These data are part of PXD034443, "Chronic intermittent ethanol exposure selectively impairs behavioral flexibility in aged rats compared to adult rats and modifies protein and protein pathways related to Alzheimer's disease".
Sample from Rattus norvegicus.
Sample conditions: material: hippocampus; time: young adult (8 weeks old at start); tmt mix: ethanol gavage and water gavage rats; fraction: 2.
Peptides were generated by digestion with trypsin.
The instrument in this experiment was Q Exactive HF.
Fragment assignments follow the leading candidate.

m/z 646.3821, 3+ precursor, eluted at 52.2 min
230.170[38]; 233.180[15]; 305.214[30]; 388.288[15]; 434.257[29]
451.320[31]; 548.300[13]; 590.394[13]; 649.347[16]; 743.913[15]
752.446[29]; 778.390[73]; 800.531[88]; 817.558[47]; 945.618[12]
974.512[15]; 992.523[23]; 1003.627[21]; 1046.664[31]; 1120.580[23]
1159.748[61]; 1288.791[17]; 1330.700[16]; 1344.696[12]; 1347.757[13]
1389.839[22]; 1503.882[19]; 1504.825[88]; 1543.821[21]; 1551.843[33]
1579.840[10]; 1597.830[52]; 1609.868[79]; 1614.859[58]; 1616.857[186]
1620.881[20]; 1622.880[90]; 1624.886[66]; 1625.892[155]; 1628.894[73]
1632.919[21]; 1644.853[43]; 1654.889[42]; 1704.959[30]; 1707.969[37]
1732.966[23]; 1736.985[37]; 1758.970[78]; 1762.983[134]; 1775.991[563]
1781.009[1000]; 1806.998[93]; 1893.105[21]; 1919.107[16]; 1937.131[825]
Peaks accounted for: 451.320 = y1; 817.558 = y4; 945.618 = y5; 1046.664 = y6; 1159.748 = y7; 1288.791 = y8; 1389.839 = y9; 1503.882 = y10; 752.446 = y10^2+; 434.257 = b1; 548.300 = b2; 649.347 = b3; 778.390 = b4; 992.523 = b6; 1120.580 = b7; 743.913 = b10^2+; 590.394 = y2-17; 800.531 = y4-17; 974.512 = b6-18; 1937.131 = prec; 305.214 = whole tag
Match: (tmtpro)-ENTELTQPLRK(tmtpro)
Estimated probability: 0.90
Other candidates: nothing close
Calculated mass: 1936.1239 Da
Precursor neutral mass: 1936.124 Da
Order not shown by the fragments: P8-R10